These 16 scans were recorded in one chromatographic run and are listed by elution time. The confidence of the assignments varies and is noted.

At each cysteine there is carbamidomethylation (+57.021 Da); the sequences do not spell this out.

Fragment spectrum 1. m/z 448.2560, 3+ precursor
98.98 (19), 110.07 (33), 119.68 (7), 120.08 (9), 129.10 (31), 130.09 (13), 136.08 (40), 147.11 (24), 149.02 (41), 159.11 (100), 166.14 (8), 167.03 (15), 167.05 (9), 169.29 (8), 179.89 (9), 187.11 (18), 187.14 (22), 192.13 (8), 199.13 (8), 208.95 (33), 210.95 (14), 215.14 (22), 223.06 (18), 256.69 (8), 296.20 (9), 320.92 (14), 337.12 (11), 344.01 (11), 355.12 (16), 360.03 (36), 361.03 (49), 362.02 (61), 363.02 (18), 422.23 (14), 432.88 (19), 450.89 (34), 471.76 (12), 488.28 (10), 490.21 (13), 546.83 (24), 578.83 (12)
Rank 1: SVTLVHKGNIM[+15.9949]K
Chance of being right: 90%
Alternatives: none
Modified residues: oxidation on M11
Monoisotopic mass: 1341.7439 Da
Source protein: Isocitrate dehydrogenase [NADP] (BATR1942_12350, A0ABM5M049)
Species: Bacillus atrophaeus
Ions assigned:
  110.07 imm. H
  129.10 y1-H2O
  130.09 y1-NH3
  147.11 y1
  159.11 a2
  187.11 b2
  422.23 y7++
  471.76 y8++
  546.83 y10-CH4SO++
  578.83 y10++

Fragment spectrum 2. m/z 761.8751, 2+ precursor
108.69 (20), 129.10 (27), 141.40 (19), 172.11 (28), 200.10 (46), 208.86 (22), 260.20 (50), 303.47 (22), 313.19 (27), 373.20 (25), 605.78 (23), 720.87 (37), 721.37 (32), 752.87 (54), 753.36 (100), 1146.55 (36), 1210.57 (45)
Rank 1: QAIGSTDAM[+15.9949]KEDLK
Chance of being right: 60%
Alternatives: none
Ions assigned:
  129.10 y1-H2O
  172.11 a2
  200.10 b2
  260.20 y2
  313.19 b3
  605.78 y11++
  752.87 prec-H2O++
  753.36 prec-NH3++
  1210.57 y11

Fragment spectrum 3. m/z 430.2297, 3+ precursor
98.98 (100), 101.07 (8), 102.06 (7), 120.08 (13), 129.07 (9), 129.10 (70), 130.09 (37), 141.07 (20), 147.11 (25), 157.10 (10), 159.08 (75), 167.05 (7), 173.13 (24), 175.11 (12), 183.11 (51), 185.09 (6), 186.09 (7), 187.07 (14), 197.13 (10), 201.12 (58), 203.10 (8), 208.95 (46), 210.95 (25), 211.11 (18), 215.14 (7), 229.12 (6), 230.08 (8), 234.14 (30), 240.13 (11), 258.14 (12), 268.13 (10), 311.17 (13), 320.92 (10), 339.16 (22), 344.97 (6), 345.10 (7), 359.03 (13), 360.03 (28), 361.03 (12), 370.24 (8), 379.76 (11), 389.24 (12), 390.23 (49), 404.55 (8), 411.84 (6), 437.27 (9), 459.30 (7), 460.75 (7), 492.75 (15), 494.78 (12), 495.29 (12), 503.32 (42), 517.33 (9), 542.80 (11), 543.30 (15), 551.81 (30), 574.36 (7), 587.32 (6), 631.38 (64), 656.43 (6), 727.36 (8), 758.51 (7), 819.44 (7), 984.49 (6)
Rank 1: DANDDLKKLEK
Chance of being right: 99%
Alternatives: none
Modified residues: none
Monoisotopic mass: 1287.6670 Da
Source protein: Ribosome-recycling factor (frr, A0ABM5LWC9)
Species: Bacillus atrophaeus
Ions assigned:
  102.06 imm. E
  129.10 y1-H2O
  130.09 y1-NH3
  147.11 y1
  159.08 a2
  187.07 b2
  258.14 y2-H2O
  345.10 NDD internal
  379.76 y6++
  389.24 y3
  437.27 y7++
  494.78 y8++
  495.29 y8++ M+1
  517.33 y4
  542.80 y9-H2O++
  543.30 y9-NH3++
  551.81 y9++
  587.32 y10++
  758.51 y6
Likely co-fragmented peptide: EVGALGVSK, charge 2, m/z 430.25; its peaks: b2 229.12, y2 234.14, y4 390.23, y5 503.32, y6 574.36, y7 631.38

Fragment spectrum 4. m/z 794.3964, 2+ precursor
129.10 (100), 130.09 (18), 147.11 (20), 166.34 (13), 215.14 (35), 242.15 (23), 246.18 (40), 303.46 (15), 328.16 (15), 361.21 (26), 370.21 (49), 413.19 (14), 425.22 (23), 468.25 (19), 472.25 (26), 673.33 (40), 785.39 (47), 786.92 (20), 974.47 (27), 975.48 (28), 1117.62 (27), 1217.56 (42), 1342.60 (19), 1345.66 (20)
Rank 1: EIKDQAEENGIDVK
Chance of being right: 90%
Alternatives: none
Modified residues: none
Monoisotopic mass: 1586.7788 Da
Source protein: Ribosomal silencing factor RsfS (rsfS, A0ABM5LZ44)
Species: Bacillus atrophaeus
Ions assigned:
  129.10 y1-H2O
  130.09 y1-NH3
  147.11 y1
  215.14 a2
  246.18 y2
  361.21 y3
  468.25 b4-H2O
  673.33 y12++
  785.39 prec-H2O++
  1217.56 y11
  1342.60 b12
  1345.66 y12

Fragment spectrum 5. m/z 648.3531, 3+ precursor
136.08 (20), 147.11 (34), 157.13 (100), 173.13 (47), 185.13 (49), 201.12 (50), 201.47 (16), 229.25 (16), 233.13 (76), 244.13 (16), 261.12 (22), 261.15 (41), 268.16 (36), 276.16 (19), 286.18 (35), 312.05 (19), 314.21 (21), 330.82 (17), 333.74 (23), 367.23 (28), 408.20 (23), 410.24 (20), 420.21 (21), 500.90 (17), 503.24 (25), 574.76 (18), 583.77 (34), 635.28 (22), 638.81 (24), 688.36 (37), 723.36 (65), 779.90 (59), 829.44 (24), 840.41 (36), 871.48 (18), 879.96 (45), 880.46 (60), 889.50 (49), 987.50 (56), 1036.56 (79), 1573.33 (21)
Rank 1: AITVISENKGEIAEQVNK
Chance of being right: 90%
Alternatives: none
Modified residues: none
Monoisotopic mass: 1942.0371 Da
Source protein: Efflux transporter (BATR1942_17385, A0ABM5M2E5)
Species: Bacillus atrophaeus
Ions assigned:
  147.11 y1
  157.13 a2
  173.13 TV-CO internal
  185.13 b2
  201.12 TV internal
  244.13 y2-NH3
  261.15 y2
  268.16 b3-H2O
  286.18 b3
  314.21 ITV internal
  367.23 b4-H2O
  688.36 y6
  723.36 y13++
  779.90 y14++
  829.44 y15++
  879.96 y16++
  880.46 y16++ M+1
  987.50 y9

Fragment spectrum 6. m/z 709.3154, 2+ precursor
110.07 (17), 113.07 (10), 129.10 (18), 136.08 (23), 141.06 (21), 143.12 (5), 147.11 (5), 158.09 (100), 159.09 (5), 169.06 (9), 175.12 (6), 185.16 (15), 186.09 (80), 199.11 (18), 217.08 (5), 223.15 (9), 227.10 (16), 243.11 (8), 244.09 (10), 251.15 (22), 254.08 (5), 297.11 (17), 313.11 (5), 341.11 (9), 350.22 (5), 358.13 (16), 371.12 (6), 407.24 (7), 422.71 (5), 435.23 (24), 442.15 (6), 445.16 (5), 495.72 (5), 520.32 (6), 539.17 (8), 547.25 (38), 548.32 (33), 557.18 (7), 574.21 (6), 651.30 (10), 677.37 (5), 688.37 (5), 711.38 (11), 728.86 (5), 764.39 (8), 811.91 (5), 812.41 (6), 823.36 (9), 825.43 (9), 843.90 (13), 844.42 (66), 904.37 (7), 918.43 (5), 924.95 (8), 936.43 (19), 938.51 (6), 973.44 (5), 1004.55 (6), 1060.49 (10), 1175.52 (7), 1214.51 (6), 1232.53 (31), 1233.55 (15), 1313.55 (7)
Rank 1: NAGDSEPTVHIYD
Chance of being right: 99%
Alternatives: none
Modified residues: none
Monoisotopic mass: 1416.6157 Da
Source protein: Lipoprotein (BATR1942_00845, A0ABM5LTH2)
Species: Bacillus atrophaeus
Ions assigned:
  110.07 imm. H
  136.08 imm. Y
  158.09 a2
  159.09 a2 M+1
  169.06 b2-NH3
  186.09 b2
  199.11 PT internal
  217.08 SE internal
  223.15 HI-CO internal
  227.10 EP internal
  243.11 b3
  244.09 AGD internal
  251.15 HI internal
  297.11 y2
  341.11 b4-NH3
  350.22 VHI internal
  358.13 b4
  422.71 y7++
  435.23 PTVH internal
  445.16 b5
  495.72 b10-H2O++
  547.25 y4
  557.18 b6-NH3
  574.21 b6
  711.38 PTVHIY internal
  844.42 y7
  1060.49 y9
  1175.52 y10
  1214.51 y11-H2O
  1232.53 y11

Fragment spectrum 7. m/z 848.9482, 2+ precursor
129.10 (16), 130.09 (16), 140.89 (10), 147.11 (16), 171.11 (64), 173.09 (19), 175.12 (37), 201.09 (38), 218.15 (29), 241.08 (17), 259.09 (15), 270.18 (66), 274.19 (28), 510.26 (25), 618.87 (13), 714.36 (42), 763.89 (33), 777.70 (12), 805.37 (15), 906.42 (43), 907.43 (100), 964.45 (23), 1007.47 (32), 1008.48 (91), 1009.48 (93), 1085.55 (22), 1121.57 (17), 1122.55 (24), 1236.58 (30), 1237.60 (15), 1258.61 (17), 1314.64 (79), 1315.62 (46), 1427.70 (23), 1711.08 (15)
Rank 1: VAVLGGDGNKYIYEAK
Chance of being right: 90%
Alternatives: none
Modified residues: none
Monoisotopic mass: 1695.8832 Da
Source protein: GTP cyclohydrolase 1 type 2 homolog (BATR1942_10895, A0ABM5LZ70)
Species: Bacillus atrophaeus
Ions assigned:
  129.10 y1-H2O
  130.09 y1-NH3
  147.11 y1
  171.11 b2
  218.15 y2
  270.18 b3
  510.26 y4
  714.36 y13++
  763.89 y14++
  1085.55 y9
  1314.64 y12
  1427.70 y13

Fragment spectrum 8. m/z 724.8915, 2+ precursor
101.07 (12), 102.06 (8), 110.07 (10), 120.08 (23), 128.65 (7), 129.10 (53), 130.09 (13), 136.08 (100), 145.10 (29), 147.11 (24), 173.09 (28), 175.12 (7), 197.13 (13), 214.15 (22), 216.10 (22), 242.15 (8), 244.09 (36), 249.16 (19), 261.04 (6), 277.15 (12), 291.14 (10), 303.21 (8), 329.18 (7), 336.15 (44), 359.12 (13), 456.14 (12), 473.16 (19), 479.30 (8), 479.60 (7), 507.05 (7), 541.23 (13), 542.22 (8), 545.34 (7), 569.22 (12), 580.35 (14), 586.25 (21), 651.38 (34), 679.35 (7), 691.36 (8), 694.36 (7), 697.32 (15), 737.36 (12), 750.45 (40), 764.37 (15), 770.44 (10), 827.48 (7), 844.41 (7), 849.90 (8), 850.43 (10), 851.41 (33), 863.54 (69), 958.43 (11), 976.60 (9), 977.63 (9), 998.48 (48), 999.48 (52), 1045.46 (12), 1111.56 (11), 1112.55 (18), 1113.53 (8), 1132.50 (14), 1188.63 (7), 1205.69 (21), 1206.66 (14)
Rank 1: NEDNILVATGFKK
Chance of being right: 99%
Alternatives: none
Modified residues: none
Monoisotopic mass: 1447.7671 Da
Source protein: Rieske [2Fe-2S] oxygenase (BATR1942_02845, A0ABM5LUR7)
Species: Bacillus atrophaeus
Ions assigned:
  102.06 imm. E
  120.08 imm. F
  129.10 y1-H2O
  130.09 y1-NH3
  147.11 y1
  216.10 a2
  244.09 b2
  329.18 VATG internal
  359.12 b3
  456.14 b4-NH3
  473.16 b4
  479.30 y4
  569.22 b5-NH3
  580.35 y5
  586.25 b5
  651.38 y6
  750.45 y7
  851.41 b8-H2O
  863.54 y8
  976.60 y9
  1205.69 y11

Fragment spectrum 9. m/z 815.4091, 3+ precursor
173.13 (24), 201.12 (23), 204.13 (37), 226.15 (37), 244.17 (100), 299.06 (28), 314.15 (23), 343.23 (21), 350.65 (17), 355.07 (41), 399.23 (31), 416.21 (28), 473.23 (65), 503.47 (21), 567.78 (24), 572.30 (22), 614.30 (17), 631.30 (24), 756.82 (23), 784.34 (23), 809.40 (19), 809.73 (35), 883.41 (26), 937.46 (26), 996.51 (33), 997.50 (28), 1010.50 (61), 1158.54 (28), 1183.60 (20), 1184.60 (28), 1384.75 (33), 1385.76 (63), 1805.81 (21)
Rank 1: KPEGEDQVIHQTSFYLVGPDGK
Chance of being right: 90%
Alternatives: none
Modified residues: none
Monoisotopic mass: 2443.2020 Da
Source protein: Assembly factor BSco of the Cu(A) site of cytochrome c oxidase (BATR1942_08725, A0ABM5LXT4)
Species: Bacillus atrophaeus
Ions assigned:
  204.13 y2
  226.15 b2
  416.21 y4
  473.23 y5
  572.30 y6
  784.34 b7
  809.40 prec-H2O+++
  809.73 prec-NH3+++
  883.41 b8
  996.51 b9
  1183.60 y11
  1184.60 y11 M+1

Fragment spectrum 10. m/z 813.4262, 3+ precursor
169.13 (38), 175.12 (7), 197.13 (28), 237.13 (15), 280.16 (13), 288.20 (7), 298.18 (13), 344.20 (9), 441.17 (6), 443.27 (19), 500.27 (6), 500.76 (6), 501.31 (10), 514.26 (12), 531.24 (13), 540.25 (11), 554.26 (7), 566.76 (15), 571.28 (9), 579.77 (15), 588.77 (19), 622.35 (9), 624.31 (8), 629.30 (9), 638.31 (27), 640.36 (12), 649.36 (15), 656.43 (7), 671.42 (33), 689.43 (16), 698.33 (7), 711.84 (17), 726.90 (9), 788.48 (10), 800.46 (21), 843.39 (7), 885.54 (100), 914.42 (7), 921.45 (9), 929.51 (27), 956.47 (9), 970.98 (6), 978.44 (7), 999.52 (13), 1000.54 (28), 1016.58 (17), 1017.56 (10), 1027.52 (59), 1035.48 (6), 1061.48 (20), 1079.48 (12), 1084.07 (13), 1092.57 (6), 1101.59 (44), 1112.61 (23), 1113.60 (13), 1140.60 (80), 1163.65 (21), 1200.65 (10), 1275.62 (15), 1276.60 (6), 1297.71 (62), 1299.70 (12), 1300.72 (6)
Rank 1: VHTPHGSFDTPVFMPVGTLATVK
Chance of being right: 90%
Alternatives: none
Modified residues: none
Monoisotopic mass: 2437.2464 Da
Source protein: Queuine tRNA-ribosyltransferase (tgt, A0ABM5LZK4)
Species: Bacillus atrophaeus
Ions assigned:
  169.13 PV-CO internal
  197.13 PV internal
  237.13 b2
  280.16 TPV-H2O internal
  298.18 TPV internal
  344.20 PVF internal
  443.27 y9++
  531.24 b10-H2O++
  540.25 b10++
  579.77 b11-H2O++
  588.77 b11++
  629.30 b12-H2O++
  638.31 b12++
  671.42 y7-H2O
  689.43 y7
  698.33 b7-H2O
  711.84 b13++
  788.48 y8
  885.54 y9
  978.44 b9
  1016.58 y10
  1061.48 b10-H2O
  1079.48 b10
  1092.57 y21-H2O++
  1101.59 y21++
  1163.65 y11
  1275.62 b12
Likely co-fragmented peptide: IADSIREGNALPVTAEEGINVIR, charge 3, m/z 813.11; its peaks: y1 175.12, y2 288.20, b5 500.27, y4 501.31, y7 800.46, y8 929.51, y9 1000.54, b10 1027.52, b11 1140.60, y11 1200.65, y12 1297.71

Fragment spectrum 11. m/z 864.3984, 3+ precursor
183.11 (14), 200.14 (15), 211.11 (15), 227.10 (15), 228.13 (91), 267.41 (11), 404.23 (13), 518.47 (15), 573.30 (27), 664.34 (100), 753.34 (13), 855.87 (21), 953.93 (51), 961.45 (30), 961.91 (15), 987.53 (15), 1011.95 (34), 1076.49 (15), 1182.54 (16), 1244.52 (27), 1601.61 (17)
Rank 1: LNVNEDPVCGSAHCNFIPYWAK
Chance of being right: 60%
Alternatives: none
Ions assigned:
  200.14 a2
  211.11 b2-NH3
  228.13 b2
  404.23 y3
  664.34 y5
  855.87 y14++
  953.93 y16++
  1182.54 y20++

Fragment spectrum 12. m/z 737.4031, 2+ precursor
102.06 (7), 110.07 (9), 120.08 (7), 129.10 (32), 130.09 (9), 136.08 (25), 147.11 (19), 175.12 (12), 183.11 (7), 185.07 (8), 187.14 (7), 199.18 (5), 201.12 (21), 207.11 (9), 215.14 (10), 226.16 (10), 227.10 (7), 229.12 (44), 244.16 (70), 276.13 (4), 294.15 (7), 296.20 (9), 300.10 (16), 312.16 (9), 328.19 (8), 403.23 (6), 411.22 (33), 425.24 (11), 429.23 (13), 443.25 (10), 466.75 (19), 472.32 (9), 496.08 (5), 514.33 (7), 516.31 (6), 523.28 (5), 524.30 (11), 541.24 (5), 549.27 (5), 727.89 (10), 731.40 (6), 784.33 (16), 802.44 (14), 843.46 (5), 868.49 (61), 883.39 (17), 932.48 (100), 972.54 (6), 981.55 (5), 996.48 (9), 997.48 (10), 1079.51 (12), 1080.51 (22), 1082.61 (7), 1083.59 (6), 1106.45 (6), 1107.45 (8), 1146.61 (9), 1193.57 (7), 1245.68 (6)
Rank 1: VEVTIPM[+15.9949]TDLALR
Chance of being right: 99%
Alternatives: none
Modified residues: oxidation on M7
Monoisotopic mass: 1472.7909 Da
Source protein: Ribosome hibernation promoting factor (hpf, A0ABM5M1D2)
Species: Bacillus atrophaeus
Ions assigned:
  102.06 imm. E
  175.12 y1
  201.12 a2
  229.12 b2
  328.19 b3
  411.22 b4-H2O
  429.23 b4
  443.25 EVTI internal
  466.75 y8++
  472.32 y4
  523.28 y9++
  524.30 b5-H2O
  868.49 y8-CH4SO
  932.48 y8
  1146.61 y10
  1245.68 y11

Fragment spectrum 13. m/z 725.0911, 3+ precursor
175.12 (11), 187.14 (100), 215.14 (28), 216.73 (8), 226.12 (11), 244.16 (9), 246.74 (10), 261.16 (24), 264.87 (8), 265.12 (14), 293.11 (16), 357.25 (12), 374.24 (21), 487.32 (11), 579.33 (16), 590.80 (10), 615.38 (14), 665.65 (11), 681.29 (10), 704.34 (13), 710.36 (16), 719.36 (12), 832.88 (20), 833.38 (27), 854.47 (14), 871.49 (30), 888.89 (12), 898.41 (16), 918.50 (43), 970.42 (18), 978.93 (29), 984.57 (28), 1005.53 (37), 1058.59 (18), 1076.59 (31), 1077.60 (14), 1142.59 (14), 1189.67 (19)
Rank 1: KPVVISTYSTLLQQQILNK
Chance of being right: 90%
Alternatives: none
Modified residues: none
Monoisotopic mass: 2172.2518 Da
Source protein: 3'-5' exonuclease DinG (dinG, A0ABN3ZB45)
Species: Bacillus atrophaeus
Ions assigned:
  244.16 y4++
  261.16 y2
  374.24 y3
  487.32 y4
  615.38 y5
  854.47 y7-NH3
  871.49 y7
  984.57 y8
  1058.59 b10-H2O
  1076.59 b10
  1189.67 b11

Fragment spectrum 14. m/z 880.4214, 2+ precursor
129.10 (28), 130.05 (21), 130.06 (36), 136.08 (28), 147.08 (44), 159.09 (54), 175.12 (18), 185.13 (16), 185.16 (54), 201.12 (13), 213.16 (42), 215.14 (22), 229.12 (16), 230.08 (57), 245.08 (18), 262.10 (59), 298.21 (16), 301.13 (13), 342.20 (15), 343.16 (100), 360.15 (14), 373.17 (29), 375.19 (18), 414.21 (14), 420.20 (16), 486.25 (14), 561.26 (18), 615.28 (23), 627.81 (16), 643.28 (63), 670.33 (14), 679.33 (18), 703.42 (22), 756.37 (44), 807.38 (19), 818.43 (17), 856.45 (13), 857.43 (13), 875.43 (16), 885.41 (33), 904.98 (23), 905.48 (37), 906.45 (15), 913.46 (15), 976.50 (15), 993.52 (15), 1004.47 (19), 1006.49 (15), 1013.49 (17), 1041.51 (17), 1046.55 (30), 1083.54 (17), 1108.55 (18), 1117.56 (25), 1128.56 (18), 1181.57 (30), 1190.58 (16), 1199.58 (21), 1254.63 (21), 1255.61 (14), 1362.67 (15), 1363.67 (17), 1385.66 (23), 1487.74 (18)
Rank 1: NDLYHIEKWWLDQ
Chance of being right: 90%
Alternatives: none
Modified residues: none
Monoisotopic mass: 1758.8366 Da
Source protein: AppA (BATR1942_03325, A0ABM5LVI0)
Species: Bacillus atrophaeus
Ions assigned:
  130.05 y1-NH3
  136.08 imm. Y
  147.08 y1
  159.09 imm. W
  201.12 DL-CO internal
  229.12 DL internal
  230.08 b2
  245.08 y2-NH3
  262.10 y2
  343.16 b3
  373.17 WW internal
  375.19 y3
  414.21 LYH internal
  486.25 WWL internal
  561.26 y4
  615.28 a5
  627.81 y9++
  643.28 b5
  756.37 b6
  807.38 b12++
  857.43 y6-H2O
  875.43 y6
  885.41 b7
  1004.47 y7
  1013.49 b8
  1117.56 y8
  1181.57 b9-H2O
  1199.58 b9
  1254.63 y9
  1385.66 b10

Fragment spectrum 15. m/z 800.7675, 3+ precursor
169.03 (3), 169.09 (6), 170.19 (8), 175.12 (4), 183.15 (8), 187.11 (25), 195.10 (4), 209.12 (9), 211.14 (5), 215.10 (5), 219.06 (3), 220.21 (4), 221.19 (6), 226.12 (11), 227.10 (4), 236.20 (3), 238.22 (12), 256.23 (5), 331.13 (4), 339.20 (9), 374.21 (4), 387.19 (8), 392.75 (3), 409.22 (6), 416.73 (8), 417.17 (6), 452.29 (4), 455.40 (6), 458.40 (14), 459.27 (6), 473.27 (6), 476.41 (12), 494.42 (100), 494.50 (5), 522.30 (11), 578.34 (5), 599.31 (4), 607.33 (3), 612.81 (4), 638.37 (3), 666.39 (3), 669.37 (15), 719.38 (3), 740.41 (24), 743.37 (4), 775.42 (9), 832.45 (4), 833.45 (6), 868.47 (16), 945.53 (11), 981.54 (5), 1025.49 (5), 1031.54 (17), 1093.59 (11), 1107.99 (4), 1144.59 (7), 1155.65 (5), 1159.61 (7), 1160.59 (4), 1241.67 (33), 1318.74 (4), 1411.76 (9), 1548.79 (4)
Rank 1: DVPQLIWHGLPLYQAFLFSR
Chance of being right: 99%
Alternatives: none
Modified residues: none
Monoisotopic mass: 2399.2790 Da
Source protein: Pyruvate dehydrogenase E1 component subunit alpha (BATR1942_05060, A0ABN3Z841)
Species: Bacillus atrophaeus
Ions assigned:
  175.12 y1
  187.11 a2
  215.10 b2
  339.20 PQL internal
  374.21 PLY internal
  409.22 y3
  452.29 PQLI internal
  522.30 y4
  638.37 PQLIW internal
  666.39 b6
  669.37 y5
  740.41 y6
  868.47 y7
  1031.54 y8
  1093.59 y18++
  1159.61 b10
  1241.67 y10
  1411.76 y12

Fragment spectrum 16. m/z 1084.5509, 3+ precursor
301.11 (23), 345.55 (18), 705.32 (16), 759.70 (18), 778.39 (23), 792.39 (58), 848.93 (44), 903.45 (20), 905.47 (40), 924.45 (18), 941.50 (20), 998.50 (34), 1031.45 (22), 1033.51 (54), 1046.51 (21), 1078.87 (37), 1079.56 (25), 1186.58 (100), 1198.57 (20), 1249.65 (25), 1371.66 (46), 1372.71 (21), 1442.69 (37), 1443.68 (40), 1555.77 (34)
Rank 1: NEGFKELLDTLADHLLANAPESVEEALGQK
Chance of being right: 90%
Alternatives: none
Modified residues: none
Monoisotopic mass: 3250.6358 Da
Source protein: Elongation factor Ts (tsf, A0ABM5LWE4)
Species: Bacillus atrophaeus
Ions assigned:
  301.11 b3
  705.32 b6
  778.39 y15++
  792.39 b14++
  848.93 b15++
  903.45 y17++
  905.47 b16++
  1033.51 b19++
  1046.51 b9
  1078.87 prec-NH3+++
  1186.58 y11
  1371.66 y13
  1442.69 y14
  1443.68 y14 M+1
  1555.77 y15

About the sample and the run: The sample comes from Bacillus atrophaeus ATCC 9372. The sample: strain: ATCC 9372; material: spores; extract: SDS-PAGE single band, trypsin digest. Enzyme used for proteolysis: trypsin. The mass spectrometer used for acquisition was Q Exactive HF.